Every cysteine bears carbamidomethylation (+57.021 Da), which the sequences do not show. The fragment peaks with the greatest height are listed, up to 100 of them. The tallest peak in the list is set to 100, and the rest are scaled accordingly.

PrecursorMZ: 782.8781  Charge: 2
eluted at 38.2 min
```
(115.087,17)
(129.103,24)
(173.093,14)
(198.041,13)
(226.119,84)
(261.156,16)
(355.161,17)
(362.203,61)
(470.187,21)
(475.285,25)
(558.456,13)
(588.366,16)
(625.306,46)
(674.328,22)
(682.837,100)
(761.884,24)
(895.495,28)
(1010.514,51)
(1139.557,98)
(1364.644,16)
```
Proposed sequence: AEPQEDGSYLLTGGK
ID confidence: 0.99
Chemical formula: C67H105N17O26
Precursor error: -0.0 ppm
Backbone bonds with an ion: 8 of 14
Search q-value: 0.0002
Residues whose order the peaks leave open: A1-E2, P3-Q4, G7-Y9, G13-K15
Explained peaks:
261.16 → y3
362.20 → y4
475.29 → y5
588.37 → y6
895.50 → y9
1010.51 → y10
1139.56 → y11
682.84 → y13 2+
129.10 → y1-H2O
625.31 → y12-H2O 2+
674.33 → y13-NH3 2+
173.09 → a2
226.12 → internal-PQ
355.16 → internal-EPQ
470.19 → internal-PQED

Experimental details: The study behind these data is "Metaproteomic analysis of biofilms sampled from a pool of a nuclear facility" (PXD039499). Sample conditions: organism: biofilm bacterial community (Sphingomonas, Caulobacter, Acidovorax); material: biofilm scraped from pool wall; setting: storage pool for radioactive materials in a nuclear facility. Proteolysis was carried out with trypsin. Acquired on Q Exactive HF.